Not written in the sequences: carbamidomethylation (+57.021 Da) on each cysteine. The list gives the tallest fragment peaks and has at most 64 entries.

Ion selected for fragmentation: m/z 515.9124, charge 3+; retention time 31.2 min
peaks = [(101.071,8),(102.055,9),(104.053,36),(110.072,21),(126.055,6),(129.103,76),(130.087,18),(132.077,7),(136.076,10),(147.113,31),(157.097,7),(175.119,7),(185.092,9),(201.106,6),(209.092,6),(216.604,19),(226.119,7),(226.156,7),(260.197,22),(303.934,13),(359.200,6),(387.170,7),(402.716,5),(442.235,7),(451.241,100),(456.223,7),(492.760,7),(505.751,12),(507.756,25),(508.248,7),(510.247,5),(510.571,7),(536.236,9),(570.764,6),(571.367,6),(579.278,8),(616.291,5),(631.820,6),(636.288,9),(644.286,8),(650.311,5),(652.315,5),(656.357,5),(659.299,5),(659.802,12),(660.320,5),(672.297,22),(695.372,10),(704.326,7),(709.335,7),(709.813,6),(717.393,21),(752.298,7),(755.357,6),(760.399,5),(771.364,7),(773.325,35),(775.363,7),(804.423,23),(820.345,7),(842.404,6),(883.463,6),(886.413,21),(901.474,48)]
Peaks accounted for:
mz,ion
102.055,imm. E
110.072,imm. H
129.103,y1-H2O
130.087,y1-NH3
136.076,imm. Y
147.113,y1
226.119,b2-H2O
456.223,y4
505.751,y10²⁺
536.236,b4
672.297,y6
704.326,b6
771.364,y7
775.363,b7
842.404,y8
Interpretation: DKYEPAAVSEHGDK, fairly confident, 90%
Mods: none | Elemental formula: C66H100N18O25 | Precursor mass error: +3.0 ppm | Intensity explained: 29% | Backbone bonds with an ion: 6 of 13 | Protein's organism: Mus musculus | Order not shown by the fragments: D1-E4, P5-A6, S9-E10, H11-D13
Looks chimeric with: MPSGRDELK/2 at m/z 516.76, with y2 260.197, b6 644.286, y6 717.393, b7 773.325, y7 804.423, b8 886.413, y8 901.474

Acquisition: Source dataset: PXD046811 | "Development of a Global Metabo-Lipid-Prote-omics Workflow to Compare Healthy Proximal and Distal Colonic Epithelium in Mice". The sample is from Mus musculus. Experimental condition: genotype: wild type; health: healthy. For digestion, trypsin was used. Spectra were recorded on Q Exactive HF-X using HCD fragmentation.